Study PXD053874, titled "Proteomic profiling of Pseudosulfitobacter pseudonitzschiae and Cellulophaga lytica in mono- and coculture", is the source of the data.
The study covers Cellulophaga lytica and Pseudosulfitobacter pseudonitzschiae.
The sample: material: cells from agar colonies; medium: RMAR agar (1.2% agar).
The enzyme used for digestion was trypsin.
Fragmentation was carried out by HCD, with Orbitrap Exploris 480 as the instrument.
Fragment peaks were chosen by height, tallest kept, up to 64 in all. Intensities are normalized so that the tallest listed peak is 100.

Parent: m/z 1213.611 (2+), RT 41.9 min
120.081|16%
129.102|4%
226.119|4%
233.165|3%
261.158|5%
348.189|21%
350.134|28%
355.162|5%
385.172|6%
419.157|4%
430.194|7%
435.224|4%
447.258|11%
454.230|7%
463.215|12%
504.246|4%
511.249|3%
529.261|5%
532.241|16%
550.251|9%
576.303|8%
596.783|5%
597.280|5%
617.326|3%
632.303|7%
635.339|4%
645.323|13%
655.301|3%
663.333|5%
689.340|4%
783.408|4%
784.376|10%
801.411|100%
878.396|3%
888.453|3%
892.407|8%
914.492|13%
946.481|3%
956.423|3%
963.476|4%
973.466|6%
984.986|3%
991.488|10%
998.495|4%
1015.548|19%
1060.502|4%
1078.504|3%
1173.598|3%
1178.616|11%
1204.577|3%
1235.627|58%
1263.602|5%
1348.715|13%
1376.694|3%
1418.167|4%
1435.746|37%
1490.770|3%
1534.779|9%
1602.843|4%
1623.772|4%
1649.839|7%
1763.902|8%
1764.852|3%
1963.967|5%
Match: SDFISLNDVSIGYTLPQEVSNK
Confidence in the match: confident
Next best: nothing close
Mods: none; Molecular formula: C107H168N26O38; Calculated mass: 2425.2013 Da; Source protein: TonB-dependent receptor plug (Celly_0665, F0RB98); Protein positions: 986-1007; Protein's organism: Cellulophaga lytica; Neutral mass: 2425.207 Da; Stretches of unproven order: S1-F3, P16-Q17, N21-K22
Marked peaks: y2 (261.158), y3 (348.189), y4 (447.258), y5 (576.303), y7 (801.411), y8 (914.492), y9 (1015.548), y10 (1178.616), y11 (1235.627), y12 (1348.715), y13 (1435.746), y15 (1649.839), y16 (1763.902), y18 (1963.967), b3 (350.134), b4 (463.215), b5 (550.251), b6 (663.333), b8 (892.407), b9 (991.488), b10 (1078.504), y1-H2O (129.102), y7-H2O (783.408), y7-NH3 (784.376), b5-H2O (532.241), b6-H2O (645.323), b9-H2O (973.466), b10-H2O (1060.502), b11-H2O (1173.598), a4 (435.224), a6 (635.339), a9 (963.476), internal PQ (226.119), internal PQE (355.162), internal SLND (430.194), internal PQEV (454.230), internal PQEVSN (655.301), imm(F) (120.081)